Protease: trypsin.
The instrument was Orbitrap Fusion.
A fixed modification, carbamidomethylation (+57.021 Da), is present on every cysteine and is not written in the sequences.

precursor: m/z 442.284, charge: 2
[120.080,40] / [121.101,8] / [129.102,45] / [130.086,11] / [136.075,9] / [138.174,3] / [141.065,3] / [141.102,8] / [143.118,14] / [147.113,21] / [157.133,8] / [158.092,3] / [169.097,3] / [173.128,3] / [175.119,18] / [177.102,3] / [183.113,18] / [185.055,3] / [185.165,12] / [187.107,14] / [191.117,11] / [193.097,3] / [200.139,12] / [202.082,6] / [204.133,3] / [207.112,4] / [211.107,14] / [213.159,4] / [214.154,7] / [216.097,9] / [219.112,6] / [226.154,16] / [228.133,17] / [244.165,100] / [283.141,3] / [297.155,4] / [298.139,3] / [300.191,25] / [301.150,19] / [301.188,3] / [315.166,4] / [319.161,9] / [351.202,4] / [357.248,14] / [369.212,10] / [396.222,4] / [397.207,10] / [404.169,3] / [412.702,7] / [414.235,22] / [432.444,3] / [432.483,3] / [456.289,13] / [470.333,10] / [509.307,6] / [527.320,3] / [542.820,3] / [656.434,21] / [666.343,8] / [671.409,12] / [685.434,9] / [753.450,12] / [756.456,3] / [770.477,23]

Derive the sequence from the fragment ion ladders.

Precursor at m/z 442.284 and 2+, hence neutral mass 882.553 Da.

Stepping through the y ions from the C-terminus, beginning from water plus a proton (19.018):
y1 147.113: +128.095 = K
y2 244.165: +97.052 = P
y3 357.248: +113.083 = L/I
y4 470.333: +113.085 = L/I
y6 656.434: +186.101 = tentatively S + V, order unknown
y7 770.477: +114.043 = N
Gap between the last y ion and the whole peptide (MH+): 113.08 = L/I

Beginning at a proton (1.007), read the b ions from the N-terminus:
b2 228.133: +227.126 = tentatively A + R, or L/I + N, or Q + V, order unknown
b3 315.166: +87.033 = S
b4 414.235: +99.069 = V
b5 527.320: +113.085 = L/I
Subtract the last b ion from the whole peptide (MH+, less water): 338.23 = a gap, left open

This spectrum was matched to INSVLLPK, which has a computed mass of 882.554 Da. Note that the steps do not separate L from I.

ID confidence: secure, 99%
Peak annotations: 244.165 = y2, 129.102 = y1-18, 300.191 = internal-SVL, 770.477 = y7, 414.235 = b4, 656.434 = y6, 147.113 = y1, 301.150 = internal-NSV, 228.133 = b2, 226.154 = y2-18, 211.107 = b2-17, 357.248 = y3, 187.107 = internal-SV, 185.165 = internal-VL-28, 200.139 = a2, 753.450 = y7-17, 130.086 = y1-17, 397.207 = b4-17, 470.333 = y4, 509.307 = b5-18, 202.082 = internal-NS, 297.155 = b3-18, 213.159 = internal-VL, 396.222 = b4-18, 315.166 = b3, 169.097 = internal-SV-18, 527.320 = b5, 283.141 = internal-NSV-18, 298.139 = b3-17